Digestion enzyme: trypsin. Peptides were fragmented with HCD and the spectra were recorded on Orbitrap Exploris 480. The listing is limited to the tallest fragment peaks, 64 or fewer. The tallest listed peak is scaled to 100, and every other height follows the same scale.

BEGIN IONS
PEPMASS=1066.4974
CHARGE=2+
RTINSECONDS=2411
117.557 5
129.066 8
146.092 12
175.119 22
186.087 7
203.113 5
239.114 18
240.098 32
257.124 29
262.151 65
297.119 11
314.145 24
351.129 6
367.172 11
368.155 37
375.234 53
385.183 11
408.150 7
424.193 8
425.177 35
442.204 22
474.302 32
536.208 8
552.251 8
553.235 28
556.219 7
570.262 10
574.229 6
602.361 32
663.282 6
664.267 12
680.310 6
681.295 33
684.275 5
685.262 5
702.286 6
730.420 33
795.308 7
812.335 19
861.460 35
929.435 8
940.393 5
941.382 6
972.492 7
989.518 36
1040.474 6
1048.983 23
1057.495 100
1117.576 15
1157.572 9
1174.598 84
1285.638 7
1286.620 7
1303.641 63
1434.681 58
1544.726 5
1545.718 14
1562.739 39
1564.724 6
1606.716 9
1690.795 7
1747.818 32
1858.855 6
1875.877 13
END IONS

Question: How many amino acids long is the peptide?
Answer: Length: 18 residues.

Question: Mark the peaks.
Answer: y1 at 175.12, y2 at 262.15, y3 at 375.23, y4 at 474.30, y5 at 602.36, y6 at 730.42, y7 at 861.46, y8 at 989.52, y9 at 1117.58, y10 at 1174.60, y11 at 1303.64, y12 at 1434.68, y13 at 1562.74, y14 at 1690.80, y15 at 1747.82, y16 at 1875.88, b2 at 257.12, b3 at 385.18, b4 at 442.20, b5 at 570.26, y8-NH3 at 972.49, y10-NH3 at 1157.57, y11-H2O at 1285.64, y11-NH3 at 1286.62, y13-H2O at 1544.73, y13-NH3 at 1545.72, y16-NH3 at 1858.86, y16-H2O++ at 929.44, b2-H2O at 239.11, b2-NH3 at 240.10, b3-H2O at 367.17, b3-NH3 at 368.16, b4-H2O at 424.19, b4-NH3 at 425.18, b5-H2O at 552.25, b5-NH3 at 553.24, b6-H2O at 680.31, b6-NH3 at 681.30, b7-NH3 at 812.34, b8-H2O at 940.39, b8-NH3 at 941.38, prec-H2O++ at 1057.50, internal-QG at 186.09, internal-QQG at 314.15

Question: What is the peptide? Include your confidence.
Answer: QQQGQQMQ[Deamidated]GQQMQQVISR - secure, 99%

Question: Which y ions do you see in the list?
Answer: y1, y2, y3, y4, y5, y6, y7, y8, y9, y10, y11, y12, y13, y14, y15 and y16.

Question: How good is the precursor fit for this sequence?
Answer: Theoretical m/z = 1066.5022, thus error = -4.5 ppm.

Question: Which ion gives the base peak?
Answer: m/z 1057.495 represents prec-H2O++, namely the whole peptide after loss of water.

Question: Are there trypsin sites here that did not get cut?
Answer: Zero missed sites.